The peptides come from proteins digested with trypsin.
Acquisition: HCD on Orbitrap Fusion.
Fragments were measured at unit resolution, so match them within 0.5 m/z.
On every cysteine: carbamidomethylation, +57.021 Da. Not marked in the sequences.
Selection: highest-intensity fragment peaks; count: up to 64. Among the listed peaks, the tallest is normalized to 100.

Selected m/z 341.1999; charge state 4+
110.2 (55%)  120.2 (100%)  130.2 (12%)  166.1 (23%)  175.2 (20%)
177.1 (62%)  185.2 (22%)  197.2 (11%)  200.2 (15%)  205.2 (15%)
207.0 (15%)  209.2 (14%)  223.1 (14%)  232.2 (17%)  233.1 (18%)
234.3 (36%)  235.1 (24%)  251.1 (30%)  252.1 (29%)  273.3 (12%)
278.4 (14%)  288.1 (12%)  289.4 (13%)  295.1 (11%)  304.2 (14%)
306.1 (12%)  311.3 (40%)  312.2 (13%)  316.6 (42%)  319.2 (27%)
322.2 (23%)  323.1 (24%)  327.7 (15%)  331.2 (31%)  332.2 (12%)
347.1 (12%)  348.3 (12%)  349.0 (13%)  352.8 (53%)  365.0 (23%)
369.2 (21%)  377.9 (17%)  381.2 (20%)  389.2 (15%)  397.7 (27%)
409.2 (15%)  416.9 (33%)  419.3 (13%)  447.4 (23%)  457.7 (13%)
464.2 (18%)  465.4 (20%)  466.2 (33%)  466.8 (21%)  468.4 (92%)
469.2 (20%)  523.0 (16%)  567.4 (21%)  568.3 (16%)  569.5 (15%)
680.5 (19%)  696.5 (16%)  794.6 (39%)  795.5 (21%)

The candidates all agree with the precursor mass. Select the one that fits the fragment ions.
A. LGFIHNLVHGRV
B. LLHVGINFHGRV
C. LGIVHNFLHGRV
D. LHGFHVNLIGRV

Option A. Counting the matched b and y ions gives 15 for A, 9 for B, 8 for C and 5 for D.

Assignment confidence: 99%
Identified fragments: 110.2: Imm-H | 120.2: Imm-F | 311.3: y8^3 | 331.2: y3 | 397.7: y7^2 | 466.2: y8^2 | 468.4: y4 | 469.2: y4 13C | 523.0: y9^2 | 567.4: y5 | 680.5: y6 | 794.6: y7